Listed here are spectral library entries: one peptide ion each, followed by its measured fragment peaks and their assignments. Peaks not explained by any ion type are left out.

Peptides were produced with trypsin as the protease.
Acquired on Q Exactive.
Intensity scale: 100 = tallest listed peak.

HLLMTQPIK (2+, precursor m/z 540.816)
```text
* 110.072 / 100 = immonium H
* 223.155 / 78 = a2
* 251.150 / 68 = b2
* 357.250 / 64 = y3
* 830.481 / 63 = y7
* 724.381 / 50 = b6
* 578.313 / 30 = b5-H2O
* 147.113 / 27 = y1
* 943.567 / 26 = y8
* 706.371 / 26 = b6-H2O
* 183.150 / 25 = int PI-CO
* 129.103 / 21 = y1-H2O
* 346.224 / 21 = b3-H2O
* 130.087 / 16 = y1-NH3
* 495.274 / 15 = b4
* 84.081 / 15 = immonium K-NH3
* 717.399 / 14 = y6
* 211.144 / 13 = int PI
* 86.097 / 13 = immonium L/I
* 364.234 / 12 = b3
* 101.071 / 12 = immonium Q
* 468.280 / 12 = y4-NH3
* 230.114 / 10 = int TQ
* 586.355 / 10 = y5
* 596.323 / 9 = b5
* 84.045 / 9 = immonium Q-NH3
* 260.197 / 6 = y2
* 245.132 / 6 = int LM
* 227.176 / 5 = int LL
* 217.137 / 4 = int LM-CO
* 467.298 / 4 = y4-H2O
* 361.154 / 4 = int MTQ
* 212.103 / 3 = int TQ-H2O
* 328.170 / 3 = int LMT-H2O
* 696.386 / 3 = a6
* 343.143 / 3 = int MTQ-H2O
* 199.181 / 2 = int LL-CO
* 339.240 / 2 = y3-H2O
* 346.179 / 2 = int LMT
* 339.203 / 2 = int QPI
* 821.437 / 2 = b7
* 812.466 / 2 = y7-H2O
```
P(correct): 99%

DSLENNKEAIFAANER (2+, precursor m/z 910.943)
```text
* 1020.512 / 100 = y9
* 891.469 / 92 = y8
* 1820.876 / 89 = p
* 707.348 / 80 = y6
* 820.431 / 38 = y7
* 1262.647 / 35 = y11
* 1148.603 / 35 = y10
* 298.140 / 22 = b3-H2O
* 560.280 / 20 = y5
* 175.119 / 19 = y1
* 1376.692 / 16 = y12
* 418.205 / 14 = y3
* 489.242 / 12 = y4
* 1505.724 / 8 = y13
* 1359.656 / 6 = y12-NH3
* 1488.701 / 6 = y13-NH3
* 1332.648 / 5 = b12
* 688.848 / 5 = y12 2+
* 316.151 / 4 = b3
* 445.193 / 4 = b4
* 203.067 / 4 = b2
* 930.411 / 3 = b8
* 401.177 / 3 = y3-NH3
* 243.134 / 3 = int LE
* 158.092 / 2 = y1-NH3
```
P(correct): 99%

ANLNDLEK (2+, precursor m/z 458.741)
```text
* 86.097 / 100 = immonium L/I
* 618.310 / 68 = y5
* 731.393 / 57 = y6
* 186.087 / 57 = b2
* 147.113 / 49 = y1
* 84.081 / 49 = immonium K-NH3
* 258.145 / 43 = y2-H2O
* 129.102 / 35 = y1-H2O
* 343.162 / 35 = int LND
* 504.266 / 33 = y4
* 169.061 / 31 = b2-NH3
* 130.087 / 29 = y1-NH3
* 389.239 / 22 = y3
* 276.155 / 19 = y2
* 158.092 / 15 = a2
* 601.280 / 15 = y5-NH3
* 88.040 / 13 = immonium D
* 828.412 / 12 = y7-NH3
* 472.204 / 8 = int NDLE
* 87.056 / 7 = immonium N
```
P(correct): 99%

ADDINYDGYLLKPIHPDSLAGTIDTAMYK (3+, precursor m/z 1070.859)
```text
* 1482.712 / 100 = y14
* 302.098 / 77 = b3
* 1829.919 / 65 = y17
* 999.482 / 37 = y9
* 613.301 / 24 = y5
* 310.176 / 23 = y2
* 1270.634 / 22 = y12
* 387.188 / 21 = int DSLA
* 1958.001 / 14 = y18
* 334.177 / 12 = int GYL
* 728.326 / 12 = y6
* 441.218 / 12 = y3
* 348.203 / 11 = int PIH
* 336.120 / 10 = int YDG
* 1389.703 / 9 = y25-H2O 2+
* 1619.776 / 7 = y15
* 1812.898 / 7 = y17-NH3
* 1465.695 / 6 = y14-NH3
* 449.204 / 6 = int DGYL
* 529.226 / 5 = b5
* 1036.051 / 5 = y19 2+
* 476.296 / 5 = int KPIH
* 278.114 / 5 = int NY
* 810.391 / 5 = y15 2+
* 229.118 / 5 = int DI
* 250.119 / 5 = int NY-CO
* 1140.492 / 5 = b10
* 847.315 / 5 = b8-NH3
* 242.187 / 5 = int LK
* 512.198 / 4 = b5-NH3
* 512.249 / 4 = y4
* 343.162 / 4 = int DIN
* 692.290 / 4 = b6
```
P(correct): 99%

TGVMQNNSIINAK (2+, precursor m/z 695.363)
```text
* 873.477 / 100 = y8
* 258.145 / 91 = b3
* 332.193 / 75 = y3
* 445.278 / 64 = y4
* 984.512 / 62 = y9-NH3
* 1132.577 / 61 = y10
* 159.076 / 50 = b2
* 759.436 / 44 = y7
* 645.393 / 43 = y6
* 1001.538 / 41 = y9
* 104.053 / 36 = immonium M
* 129.103 / 27 = y1-H2O
* 315.166 / 25 = y3-NH3
* 260.107 / 23 = int MQ
* 218.150 / 23 = y2
* 147.113 / 20 = y1
* 558.362 / 17 = y5
* 856.453 / 16 = y8-NH3
* 428.251 / 14 = y4-NH3
* 130.086 / 12 = y1-NH3
* 228.135 / 12 = int IN
* 298.115 / 10 = int NNS-H2O
* 230.150 / 9 = a3
* 742.412 / 8 = y7-NH3
* 316.126 / 7 = int NNS
* 389.186 / 7 = b4
* 229.094 / 5 = int NN
* 429.209 / 5 = int NNSI
* 101.071 / 5 = immonium Q
* 240.135 / 5 = b3-H2O
* 341.218 / 4 = int IIN
* 299.173 / 4 = int INA
* 200.139 / 4 = y2-H2O
```
P(correct): 99%

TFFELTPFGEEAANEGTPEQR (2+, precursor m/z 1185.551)
```text
* 1631.730 / 100 = y15
* 1732.779 / 15 = y16
* 529.273 / 14 = y4
* 1387.609 / 13 = y13
* 1072.501 / 10 = y10
* 687.342 / 8 = y6
* 249.123 / 8 = b2
* 277.119 / 6 = int FE
* 1534.674 / 6 = y14
* 1201.551 / 5 = y11
* 930.430 / 5 = y8
* 1001.472 / 5 = y9
* 1613.714 / 4 = y15-H2O
* 303.178 / 4 = y2
* 221.129 / 4 = a2
* 396.192 / 4 = b3
* 525.235 / 4 = b4
* 424.186 / 3 = int FFE
* 390.202 / 3 = int FEL
* 638.323 / 3 = b5
* 512.247 / 2 = y4-NH3
* 620.312 / 2 = b5-H2O
* 431.193 / 2 = int PFGE
* 507.223 / 2 = b4-H2O
* 721.356 / 2 = b6-H2O
* 215.139 / 2 = int LT
* 491.251 / 1 = int FELT
* 497.240 / 1 = a4
```
P(correct): 99%